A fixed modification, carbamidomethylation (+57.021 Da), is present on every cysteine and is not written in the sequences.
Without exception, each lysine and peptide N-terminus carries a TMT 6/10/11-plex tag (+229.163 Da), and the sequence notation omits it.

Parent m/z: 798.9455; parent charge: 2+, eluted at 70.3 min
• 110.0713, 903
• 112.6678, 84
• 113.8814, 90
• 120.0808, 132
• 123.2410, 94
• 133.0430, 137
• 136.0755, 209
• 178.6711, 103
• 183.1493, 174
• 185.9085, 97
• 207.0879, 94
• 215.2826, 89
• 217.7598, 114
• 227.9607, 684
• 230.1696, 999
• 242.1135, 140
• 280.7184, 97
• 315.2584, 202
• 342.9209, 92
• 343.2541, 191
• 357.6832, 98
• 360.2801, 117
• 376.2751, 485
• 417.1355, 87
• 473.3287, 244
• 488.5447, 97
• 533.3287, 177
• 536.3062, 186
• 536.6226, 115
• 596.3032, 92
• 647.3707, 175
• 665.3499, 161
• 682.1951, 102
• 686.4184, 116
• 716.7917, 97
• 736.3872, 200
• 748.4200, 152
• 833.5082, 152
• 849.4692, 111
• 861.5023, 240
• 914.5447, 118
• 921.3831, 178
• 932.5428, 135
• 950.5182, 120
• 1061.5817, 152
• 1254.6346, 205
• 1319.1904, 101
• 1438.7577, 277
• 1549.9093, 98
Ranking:
#1 LW[Trp->Kynurenin]NTLAECK | good, 90%
PTMs: oxidation to kynurenine on W2
Error: +1.1 ppm
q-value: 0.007
From protein: Small ribosomal subunit protein RACK1 (Rack1, O18640)
Location: 132-140
Taxon: Drosophila melanogaster
Observed mass: 1595.876 Da
Matched peaks: {"230.1696": "whole tag", "376.2751": "y(1)", "861.5023": "b(5)", "1254.6346": "y(8)", "315.2584": "a(1)", "736.3872": "y(4)", "343.2541": "b(1)", "536.3062": "y(2)", "533.3287": "b(2)", "647.3707": "b(3)", "665.3499": "y(3)", "1061.5817": "b(7)", "833.5082": "a(5)", "748.4200": "b(4)", "133.0430": "C(cam) immonium", "932.5428": "b(6)", "950.5182": "y(6)", "849.4692": "y(5)"}

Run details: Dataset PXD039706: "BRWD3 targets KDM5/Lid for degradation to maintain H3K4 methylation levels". The sample was sourced from Drosophila melanogaster. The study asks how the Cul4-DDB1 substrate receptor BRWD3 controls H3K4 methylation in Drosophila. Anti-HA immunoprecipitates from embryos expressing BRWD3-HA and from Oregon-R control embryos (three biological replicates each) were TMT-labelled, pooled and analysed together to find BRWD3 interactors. The sample: material: embryos; time: 18-24 h after egg laying; extract: anti-HA immunoprecipitation; mixed conditions: BRWD3-HA IP and Oregon-R control IP, 3 replicates each. Digestion was done with trypsin. Instrument: Orbitrap Fusion (fragmentation by HCD).